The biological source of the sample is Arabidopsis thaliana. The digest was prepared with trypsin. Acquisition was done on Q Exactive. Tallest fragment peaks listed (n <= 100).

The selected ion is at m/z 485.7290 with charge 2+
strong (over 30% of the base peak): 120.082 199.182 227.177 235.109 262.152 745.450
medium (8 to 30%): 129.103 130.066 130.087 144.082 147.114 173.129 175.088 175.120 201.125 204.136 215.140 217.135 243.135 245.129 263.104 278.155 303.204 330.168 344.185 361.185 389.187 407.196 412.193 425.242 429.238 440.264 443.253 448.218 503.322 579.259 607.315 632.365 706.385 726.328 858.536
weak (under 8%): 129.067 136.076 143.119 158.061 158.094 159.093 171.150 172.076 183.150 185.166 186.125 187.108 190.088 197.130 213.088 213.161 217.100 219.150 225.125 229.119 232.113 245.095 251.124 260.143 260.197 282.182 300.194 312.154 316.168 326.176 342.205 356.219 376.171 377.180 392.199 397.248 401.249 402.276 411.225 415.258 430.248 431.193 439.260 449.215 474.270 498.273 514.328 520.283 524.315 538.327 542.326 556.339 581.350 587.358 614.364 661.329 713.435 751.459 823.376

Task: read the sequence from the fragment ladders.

The neutral mass of the precursor (m/z 485.7290, 2+) is 969.443 Da.

The y-ion series, read from the C-terminus, with a start of 19.018 (water plus a proton):
y1 175.120: +156.102 = R
y2 262.152: +87.032 = S
y3 377.180: +115.028 = a gap consistent with D
y4 448.218: +71.038 = A
y5 579.259: +131.041 = M
y6 726.328: +147.069 = F
y7 823.376: +97.048 = P
What is left from the last y ion to MH+: 147.07 = F

Reading from the N-terminal end, the b series starts at a proton (1.007):
b2 245.129: +244.122 = a gap (could be F + P, or L/I + M, in either order)
b3 392.199: +147.070 = F

So far the sequence reads FPFMA{115.028}SR, with masses in place of the unread parts.

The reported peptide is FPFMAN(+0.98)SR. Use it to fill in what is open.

115.028: N(+0.98), 115.027 by calculation
The whole peptide comes to 969.438 Da, against 969.443 measured.

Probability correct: 99%
Annotation:
imm F 120.082
y1-17 158.094
y1 175.120
a2 217.135
b2 245.129
y2 262.152
internal PFM 376.171
y3 377.180
b3 392.199
y7^2 412.193
y4-17 431.193
y4 448.218
y5 579.259
y6 726.328
y7 823.376